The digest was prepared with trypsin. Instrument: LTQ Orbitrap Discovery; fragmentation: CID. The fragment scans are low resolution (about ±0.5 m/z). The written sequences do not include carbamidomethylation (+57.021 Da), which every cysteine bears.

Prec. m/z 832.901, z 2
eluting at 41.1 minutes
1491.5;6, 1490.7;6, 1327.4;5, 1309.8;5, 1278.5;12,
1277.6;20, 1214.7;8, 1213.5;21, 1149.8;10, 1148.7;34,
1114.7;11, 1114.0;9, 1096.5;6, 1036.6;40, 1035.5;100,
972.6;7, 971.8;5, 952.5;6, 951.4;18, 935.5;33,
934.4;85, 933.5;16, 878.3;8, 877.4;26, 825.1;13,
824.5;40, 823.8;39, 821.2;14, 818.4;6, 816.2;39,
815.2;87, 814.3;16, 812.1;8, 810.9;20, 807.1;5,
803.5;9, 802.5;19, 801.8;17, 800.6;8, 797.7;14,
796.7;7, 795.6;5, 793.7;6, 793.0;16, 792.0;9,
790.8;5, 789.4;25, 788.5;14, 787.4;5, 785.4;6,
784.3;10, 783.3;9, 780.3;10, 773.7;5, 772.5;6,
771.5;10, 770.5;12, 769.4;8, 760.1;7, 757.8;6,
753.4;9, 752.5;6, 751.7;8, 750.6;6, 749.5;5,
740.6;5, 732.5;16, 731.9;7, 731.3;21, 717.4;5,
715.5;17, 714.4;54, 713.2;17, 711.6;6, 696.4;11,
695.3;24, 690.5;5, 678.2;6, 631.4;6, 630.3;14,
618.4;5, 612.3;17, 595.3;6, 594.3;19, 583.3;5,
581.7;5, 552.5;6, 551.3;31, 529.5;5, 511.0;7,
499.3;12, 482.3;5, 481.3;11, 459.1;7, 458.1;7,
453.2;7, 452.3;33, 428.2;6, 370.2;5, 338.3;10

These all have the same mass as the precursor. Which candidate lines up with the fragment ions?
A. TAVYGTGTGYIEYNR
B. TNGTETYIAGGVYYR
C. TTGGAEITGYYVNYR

C fits best. Looking at matched b and y ions, we get 7 for A, 8 for B and 18 for C.

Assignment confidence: 0.99
Peak labels: y2 338.3; b5-H2O 370.2; y3 452.3; y3 M+1 453.2; b6-H2O 499.3; y4 551.3; y4 M+1 552.5; b7-H2O 612.3; b7 630.3; b7 M+1 631.4; y5 714.4; y5 M+1 715.5; b8 731.3; y13(2+) 731.9; b9-H2O 770.5; b9 788.5; precursor-H2O(2+) 823.8; y6 877.4; y6 M+1 878.3; b10-H2O 933.5; y7 934.4; y7 M+1 935.5; b10 951.4; b10 M+1 952.5; y8 1035.5; y8 M+1 1036.6; b11-H2O 1096.5; y9 1148.7; y9 M+1 1149.8; b12 1213.5; y10 1277.6; y10 M+1 1278.5; b14 1490.7